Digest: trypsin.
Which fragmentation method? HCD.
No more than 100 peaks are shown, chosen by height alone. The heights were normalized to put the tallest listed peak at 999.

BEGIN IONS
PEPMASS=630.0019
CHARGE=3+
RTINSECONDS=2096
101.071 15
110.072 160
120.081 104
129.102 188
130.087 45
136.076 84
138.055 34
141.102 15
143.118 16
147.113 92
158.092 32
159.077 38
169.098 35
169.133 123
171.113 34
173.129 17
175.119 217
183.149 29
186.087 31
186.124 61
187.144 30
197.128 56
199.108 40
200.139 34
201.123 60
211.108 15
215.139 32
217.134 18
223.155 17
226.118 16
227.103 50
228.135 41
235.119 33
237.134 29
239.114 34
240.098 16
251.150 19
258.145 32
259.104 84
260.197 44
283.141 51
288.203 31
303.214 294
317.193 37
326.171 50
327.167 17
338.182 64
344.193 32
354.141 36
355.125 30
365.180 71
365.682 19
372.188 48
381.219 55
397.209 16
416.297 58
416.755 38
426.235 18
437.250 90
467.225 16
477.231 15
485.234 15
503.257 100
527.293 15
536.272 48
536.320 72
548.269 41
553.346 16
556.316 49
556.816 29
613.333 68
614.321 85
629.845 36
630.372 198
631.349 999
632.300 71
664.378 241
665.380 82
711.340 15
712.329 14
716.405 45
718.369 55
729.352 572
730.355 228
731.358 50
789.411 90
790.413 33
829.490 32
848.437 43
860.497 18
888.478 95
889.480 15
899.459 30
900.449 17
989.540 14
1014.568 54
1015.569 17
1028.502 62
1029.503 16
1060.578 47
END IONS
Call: TVHVVQPVQ(+0.98)AVPEGEAAR (99%)
PTMs: deamidation on Q9
Calculated mass: 1886.9850 Da
Precursor error: -0.6 ppm
Observed mass: 1886.984 Da
Stretches of unproven order: T1-V2, G14-E15
Ions assigned: 175.119 y1, 317.193 y3, 503.257 y5, 632.300 y6, 729.352 y7, 365.180 y7²⁺, 899.459 y9, 1028.502 y10, 201.123 b2, 338.182 b3, 437.250 b4, 536.320 b5, 664.378 b6, 381.219 b7²⁺, 860.497 b8, 989.540 b9, 1060.578 b10, 158.092 y1-NH3, 711.340 y7-H2O, 712.329 y7-NH3, 848.437 b17-H2O²⁺, 173.129 a2, 143.118 internal AV-CO, 169.133 internal PV-CO, 171.113 internal AV, 197.128 internal PV, 199.108 internal PE-CO, 200.139 internal VQ-CO, 226.118 internal QP, 227.103 internal PE, 228.135 internal VQ, 237.134 internal VH, 326.171 internal PVQ(+0.98), 397.209 internal PVQ(+0.98)A, 101.071 imm. Q, 110.072 imm. H, 365.682 y7²⁺ iso1, 665.380 b6 iso1, 730.355 y7 iso1, 731.358 y7 iso2, 1029.503 y10 iso1